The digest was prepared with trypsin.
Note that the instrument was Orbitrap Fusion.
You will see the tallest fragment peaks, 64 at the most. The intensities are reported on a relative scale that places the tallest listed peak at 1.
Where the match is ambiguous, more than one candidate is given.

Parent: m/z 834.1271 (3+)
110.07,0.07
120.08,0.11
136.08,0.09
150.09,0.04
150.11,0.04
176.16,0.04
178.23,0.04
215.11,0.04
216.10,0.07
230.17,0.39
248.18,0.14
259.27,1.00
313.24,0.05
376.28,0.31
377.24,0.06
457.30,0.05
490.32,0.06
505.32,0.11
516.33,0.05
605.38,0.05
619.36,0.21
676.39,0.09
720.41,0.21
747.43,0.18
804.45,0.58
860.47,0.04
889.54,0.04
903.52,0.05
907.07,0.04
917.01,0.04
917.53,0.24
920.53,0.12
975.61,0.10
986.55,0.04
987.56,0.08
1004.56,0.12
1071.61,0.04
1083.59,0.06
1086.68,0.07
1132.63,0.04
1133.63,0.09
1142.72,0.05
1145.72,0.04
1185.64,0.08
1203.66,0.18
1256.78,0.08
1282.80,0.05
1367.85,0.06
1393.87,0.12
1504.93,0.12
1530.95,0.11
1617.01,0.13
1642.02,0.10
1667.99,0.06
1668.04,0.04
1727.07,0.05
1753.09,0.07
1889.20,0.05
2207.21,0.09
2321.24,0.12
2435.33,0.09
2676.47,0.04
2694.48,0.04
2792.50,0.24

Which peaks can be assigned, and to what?
- 376.28: y1
- 505.32: y2
- 720.41: y4
- 920.53: y6
- 1083.59: y7
- 377.24: b1
- 490.32: b2
- 619.36: b3
- 676.39: b4
- 747.43: b5
- 804.45: b6
- 917.53: b7
- 1004.56: b8
- 1132.63: b9
- 1203.66: b10
- 986.55: b8-H2O
- 1185.64: b10-H2O
- 889.54: a7
- 120.08: F immonium
- 136.08: Y immonium
- 230.17: tag ion

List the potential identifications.
- (+229.16)-FLEGAGLSQAITYSLTNEK(+229.16): confident